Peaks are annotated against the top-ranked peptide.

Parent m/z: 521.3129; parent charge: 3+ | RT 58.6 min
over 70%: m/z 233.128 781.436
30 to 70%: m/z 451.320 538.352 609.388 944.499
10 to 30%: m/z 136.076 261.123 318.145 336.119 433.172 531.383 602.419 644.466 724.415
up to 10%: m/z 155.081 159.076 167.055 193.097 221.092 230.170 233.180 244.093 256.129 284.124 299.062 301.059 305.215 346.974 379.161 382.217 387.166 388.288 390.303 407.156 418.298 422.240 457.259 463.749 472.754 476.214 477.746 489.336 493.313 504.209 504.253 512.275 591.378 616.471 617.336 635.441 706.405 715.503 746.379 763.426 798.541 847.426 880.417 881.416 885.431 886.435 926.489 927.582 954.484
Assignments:
* 305.215 = intact tag
* 382.217 = y10^3+
* 390.303 = a1
* 418.298 = b1
* 489.336 = b2
* 504.253 = y4
* 602.419 = b3
* 617.336 = y5
* 715.503 = b4
* 746.379 = y6
* 798.541 = b5-H2O
* 847.426 = y7
* 927.582 = b6-H2O
Peptide call: [TMTpro]-LALLTELSQNR - high
Mods: a TMTpro tag on the N-terminus
Theoretical neutral mass: 1560.9160 Da
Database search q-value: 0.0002
Source protein: Vacuolar protein sorting-associated protein 8 homolog (Vps8, Q0P5W1)
Position in protein: 1379-1389
Neutral mass: 1560.917 Da

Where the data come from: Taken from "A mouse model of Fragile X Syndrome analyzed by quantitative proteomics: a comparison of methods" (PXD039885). Sample organism: Mus musculus. Enzyme used for proteolysis: trypsin. Spectra from Orbitrap Eclipse, fragmentation method HCD.